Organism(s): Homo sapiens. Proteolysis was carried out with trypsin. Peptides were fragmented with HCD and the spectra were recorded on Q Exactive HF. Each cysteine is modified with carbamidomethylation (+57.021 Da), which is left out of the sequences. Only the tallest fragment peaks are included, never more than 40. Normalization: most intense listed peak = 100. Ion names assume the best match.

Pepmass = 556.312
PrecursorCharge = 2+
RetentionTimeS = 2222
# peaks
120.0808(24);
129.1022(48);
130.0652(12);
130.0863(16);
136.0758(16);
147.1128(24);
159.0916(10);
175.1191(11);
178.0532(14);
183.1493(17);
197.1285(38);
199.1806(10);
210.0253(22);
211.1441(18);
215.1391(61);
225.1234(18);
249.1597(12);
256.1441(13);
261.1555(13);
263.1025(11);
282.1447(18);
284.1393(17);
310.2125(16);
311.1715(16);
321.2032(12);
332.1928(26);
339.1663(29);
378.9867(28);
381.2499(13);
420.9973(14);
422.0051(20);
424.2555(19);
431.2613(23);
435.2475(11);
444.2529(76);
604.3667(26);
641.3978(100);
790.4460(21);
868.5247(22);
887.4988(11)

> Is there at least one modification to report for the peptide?
Reportable modification: yes; cyclisation to pyroglutamate on the N-terminus.

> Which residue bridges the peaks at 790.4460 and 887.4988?
The step is 97.0528; proline (P) has residue mass 97.0528 and matches it.

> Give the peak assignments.
y1-H2O (129.1022), y1-NH3 (130.0863), y1 (147.1128), Imm-W (159.0916), a2 (197.1285), b2 (225.1234), y7-H2O²⁺ (435.2475), y7²⁺ (444.2529), y5 (604.3667), y6 (790.4460), y7 (887.4988)

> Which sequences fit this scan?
{"[Gln->pyro-Glu]-QIPWTEVKK": "confident, 99%"}
Probable second peptide in the scan: ELGGIPIVANK, 2+, precursor 555.83. Ions: y2 (261.1555), y3 (332.1928), y4 (431.2613), y6 (641.3978), y9 (868.5247)